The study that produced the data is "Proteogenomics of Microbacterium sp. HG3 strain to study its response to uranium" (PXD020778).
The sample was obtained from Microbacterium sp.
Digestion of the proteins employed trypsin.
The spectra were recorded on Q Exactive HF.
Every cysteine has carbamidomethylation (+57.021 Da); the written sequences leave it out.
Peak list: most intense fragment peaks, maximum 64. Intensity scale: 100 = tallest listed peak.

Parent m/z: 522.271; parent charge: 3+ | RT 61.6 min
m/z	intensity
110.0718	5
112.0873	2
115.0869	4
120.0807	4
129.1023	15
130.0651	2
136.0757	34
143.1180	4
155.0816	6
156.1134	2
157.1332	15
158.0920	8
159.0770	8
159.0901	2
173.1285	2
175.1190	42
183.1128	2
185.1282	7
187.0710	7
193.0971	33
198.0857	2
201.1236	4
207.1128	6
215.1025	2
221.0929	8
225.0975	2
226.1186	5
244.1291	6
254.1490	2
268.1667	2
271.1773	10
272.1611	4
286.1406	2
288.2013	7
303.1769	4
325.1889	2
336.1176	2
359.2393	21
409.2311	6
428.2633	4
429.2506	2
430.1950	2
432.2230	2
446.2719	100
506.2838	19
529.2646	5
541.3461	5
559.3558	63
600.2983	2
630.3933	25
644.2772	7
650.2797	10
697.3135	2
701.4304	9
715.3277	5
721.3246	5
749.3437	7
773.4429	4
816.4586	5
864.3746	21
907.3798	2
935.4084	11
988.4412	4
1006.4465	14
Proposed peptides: {"GYDKGEVDAALSALR": 0.99}
PTMs: none
Molecular formula: C67H109N19O24
Calculated mass: 1563.7893 Da
Cleavages seen: 11 of 14
Precursor neutral mass: 1563.791 Da
Marked peaks: {"112.0873": "R-NH3 immonium", "136.0757": "Y immonium", "157.1332": "AL-CO internal", "158.0920": "y1-NH3", "159.0770": "SA internal", "173.1285": "LS-CO internal", "175.1190": "y1", "183.1128": "LS-H2O internal", "185.1282": "AL internal", "187.0710": "GE internal", "193.0971": "a2", "201.1236": "LS internal", "215.1025": "VD internal", "221.0929": "b2", "244.1291": "DK internal", "254.1490": "ALS-H2O internal", "271.1773": "y2-NH3", "272.1611": "ALS internal", "286.1406": "GEV internal", "288.2013": "y2", "336.1176": "b3", "359.2393": "y3", "428.2633": "y4-H2O", "429.2506": "y4-NH3", "430.1950": "DKGE internal", "446.2719": "y4", "541.3461": "y5-H2O", "559.3558": "y5", "630.3933": "y6", "650.2797": "b6", "701.4304": "y7", "749.3437": "b7", "816.4586": "y8", "864.3746": "b8", "935.4084": "b9", "988.4412": "b10-H2O", "1006.4465": "b10"}